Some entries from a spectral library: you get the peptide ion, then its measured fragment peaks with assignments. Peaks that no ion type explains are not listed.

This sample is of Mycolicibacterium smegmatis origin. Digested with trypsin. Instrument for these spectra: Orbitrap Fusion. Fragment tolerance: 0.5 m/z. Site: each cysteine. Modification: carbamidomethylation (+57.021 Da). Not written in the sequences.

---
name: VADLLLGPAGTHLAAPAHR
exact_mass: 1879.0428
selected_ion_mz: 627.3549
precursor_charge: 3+
mz_array: [143.1,157.1,158.1,171.1,175.2,286.2,366.2,436.7,480.3,551.3,600.1,622.4,684.8,735.5,741.6,872.5]
intensity_array: [54,20,23,36,100,74,21,22,33,32,50,91,57,34,28,34]
annotation: ["a2","y1-H2O","y1-NH3","b2","y1","b3","y3-NH3","y8++","y4","y5","y12++","y6","y14++","y7","y15++","y8"]
P(correct): 99%

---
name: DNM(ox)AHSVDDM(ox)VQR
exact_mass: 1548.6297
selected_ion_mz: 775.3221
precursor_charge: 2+
mz_array: [175.1,230.0,359.1,377.2,378.1,549.3,551.8,585.2,664.4,766.6,779.4,878.4,965.5,966.6,1102.6,1173.5]
intensity_array: [45,41,13,73,15,40,71,45,35,28,34,29,100,23,53,20]
annotation: ["y1","b2","b3-H2O","b3","b3 iso1","y4","y9++","b5","y5","p-H2O++","y6","y7","y8","y8 iso1","y9","y10"]
P(correct): 99%

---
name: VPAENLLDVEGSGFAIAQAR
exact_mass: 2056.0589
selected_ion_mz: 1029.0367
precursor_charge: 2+
mz_array: [169.1,175.2,197.2,246.2,397.2,445.3,494.2,511.3,624.4,833.5,977.5,1106.6,1107.5,1205.7,1206.6,1320.6]
intensity_array: [57,91,52,44,46,47,35,39,53,29,71,100,38,40,32,69]
annotation: ["a2","y1","b2","y2","b4","y4","b5-NH3","b5","b6","y8","y10","y11","y11 iso1","y12","y12 iso1","y13"]
P(correct): 99%

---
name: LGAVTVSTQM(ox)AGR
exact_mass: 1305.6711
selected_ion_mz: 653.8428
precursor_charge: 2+
mz_array: [143.1,171.1,175.2,232.2,242.1,341.1,424.3,442.2,645.0,679.3,748.4,766.3,767.4,865.5,966.5,967.6]
intensity_array: [27,65,25,35,100,12,24,18,14,30,11,96,26,34,82,28]
annotation: ["a2","b2","y1","y2","b3","b4","b5-H2O","b5","p-H2O++","y6","y7-H2O","y7","y7 iso1","y8","y9","y9 iso1"]
P(correct): 99%

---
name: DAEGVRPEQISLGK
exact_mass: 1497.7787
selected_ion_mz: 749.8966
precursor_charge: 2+
mz_array: [129.2,147.1,159.1,186.1,187.0,204.1,316.1,317.3,404.3,491.8,517.4,592.5,628.5,692.4,740.8,854.4,871.5,982.5,983.5,1095.6,1154.6,1164.6,1165.7,1182.6,1183.6,1295.7,1352.7]
intensity_array: [63,27,30,22,29,100,16,36,39,21,24,21,17,32,26,14,12,47,14,19,15,21,15,47,12,25,17]
annotation: ["y1-H2O","y1","a2","y2-H2O","b2","y2","b3","y3","y4","b9++","y5","y11++","b6 or y6-NH3","y13++","p-H2O++","b8","y8","b9","b9 iso1","b10","a11","b11-H2O","b11-H2O iso1","b11","y11","b12 or y12-NH3","b13"]
P(correct): 99%